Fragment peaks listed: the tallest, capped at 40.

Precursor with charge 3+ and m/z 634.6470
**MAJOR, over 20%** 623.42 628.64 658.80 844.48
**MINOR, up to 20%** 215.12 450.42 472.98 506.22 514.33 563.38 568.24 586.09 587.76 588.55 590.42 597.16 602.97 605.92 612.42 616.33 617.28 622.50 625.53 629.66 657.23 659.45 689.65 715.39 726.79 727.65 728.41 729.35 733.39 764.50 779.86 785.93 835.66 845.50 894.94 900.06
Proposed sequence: LTEEIAAFQGHVGESADK - 99%
Modified residues: none; Monoisotopic mass: 1900.9167 Da; Precursor mass error: +1.3 ppm; Share of listed intensity explained: 69%; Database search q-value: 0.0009; Protein: Oligopeptidase F (SAMN02745229_00304, A0A1M5QH76); Residues: 40-57; Taxon: Butyrivibrio fibrisolvens; Neutral mass: 1900.919 Da; Residues the ladder does not order: Q9-K18
Explained peaks: 514.33 y10 2+, 587.76 y11 2+, 623.42 y12 2+, 658.80 y13 2+, 715.39 y14 2+, 779.86 y15 2+, 844.48 y16 2+, 894.94 y17 2+, 215.12 b2, 472.98 b4, 586.09 b5, 657.23 b6, 568.24 b5-H2O, 628.64 prec-H2O 3+

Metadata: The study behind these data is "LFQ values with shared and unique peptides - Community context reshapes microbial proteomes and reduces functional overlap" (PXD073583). Protease: trypsin. How were the ions fragmented? By CID. Expect fragment mass errors of up to 0.5 m/z.